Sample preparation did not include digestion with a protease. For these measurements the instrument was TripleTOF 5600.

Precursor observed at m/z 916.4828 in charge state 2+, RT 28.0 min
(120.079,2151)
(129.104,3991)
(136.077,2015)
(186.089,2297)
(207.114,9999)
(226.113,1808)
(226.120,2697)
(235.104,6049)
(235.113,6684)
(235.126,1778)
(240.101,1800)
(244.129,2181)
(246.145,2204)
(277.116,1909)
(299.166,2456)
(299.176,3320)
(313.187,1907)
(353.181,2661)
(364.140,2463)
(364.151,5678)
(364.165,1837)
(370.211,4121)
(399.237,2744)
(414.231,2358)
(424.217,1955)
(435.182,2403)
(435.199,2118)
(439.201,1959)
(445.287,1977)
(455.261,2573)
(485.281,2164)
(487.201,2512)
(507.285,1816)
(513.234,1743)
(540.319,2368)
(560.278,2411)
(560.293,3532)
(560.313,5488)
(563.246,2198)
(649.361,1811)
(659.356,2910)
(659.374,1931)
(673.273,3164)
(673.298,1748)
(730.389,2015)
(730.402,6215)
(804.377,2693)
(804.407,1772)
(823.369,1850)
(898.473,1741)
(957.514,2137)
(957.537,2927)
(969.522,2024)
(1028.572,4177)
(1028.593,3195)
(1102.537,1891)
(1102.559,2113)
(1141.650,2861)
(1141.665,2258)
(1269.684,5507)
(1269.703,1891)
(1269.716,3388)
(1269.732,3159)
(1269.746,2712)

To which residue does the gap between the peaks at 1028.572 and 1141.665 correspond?
The difference is 113.093, which corresponds to leucine or isoleucine (L/I), residue mass 113.084.

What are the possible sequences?
SFEAQGALANIAVDKANL
Confidence: 99%

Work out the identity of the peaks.
- F immonium, 120.079
- a2, 207.114
- b2, 235.104
- y2, 246.145
- internal-GALA, 313.187
- b3, 364.151
- internal-QGAL, 370.211
- b4, 435.182
- y5, 560.313
- b5, 563.246
- y6, 659.374
- b7-H2O, 673.298
- y7, 730.402
- b8, 804.377
- y9, 957.537
- y10, 1028.572
- b11, 1102.559
- y11, 1141.665
- y13, 1269.716

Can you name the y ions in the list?
y2, y5, y6, y7, y9, y10, y11 and y13.

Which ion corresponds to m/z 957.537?
It is y9 at m/z 957.537: the last 9 residues (NIAVDKANL), charge 1+.